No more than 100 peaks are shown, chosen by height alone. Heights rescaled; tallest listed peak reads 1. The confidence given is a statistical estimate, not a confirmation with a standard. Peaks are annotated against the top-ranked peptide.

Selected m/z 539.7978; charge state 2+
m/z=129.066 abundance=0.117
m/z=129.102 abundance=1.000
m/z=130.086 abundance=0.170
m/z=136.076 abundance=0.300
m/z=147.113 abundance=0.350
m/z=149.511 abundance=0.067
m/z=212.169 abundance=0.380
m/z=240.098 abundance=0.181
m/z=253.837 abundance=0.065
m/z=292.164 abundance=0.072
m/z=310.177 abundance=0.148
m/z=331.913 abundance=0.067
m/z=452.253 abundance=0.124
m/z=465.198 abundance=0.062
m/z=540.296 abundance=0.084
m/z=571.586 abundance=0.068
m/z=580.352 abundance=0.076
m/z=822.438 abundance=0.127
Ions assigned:
129.10: y(1)-H2O
130.09: y(1)-NH3
136.08: immonium Y
147.11: y(1)
292.16: y(2)-H2O
310.18: y(2)
822.44: y(7)
Suggested sequence: QKEAVNVYK
Estimated probability: 0.45
Not ruled out: KQQLEAAYK (prob. 0.45)
Another sequence also explains some of the peaks.

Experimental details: The specimen is from Bacillus subtilis subsp. subtilis str. 168. Recorded for this sample: strain: 168. Protein digestion was performed with trypsin. The measurements were made on Q Exactive.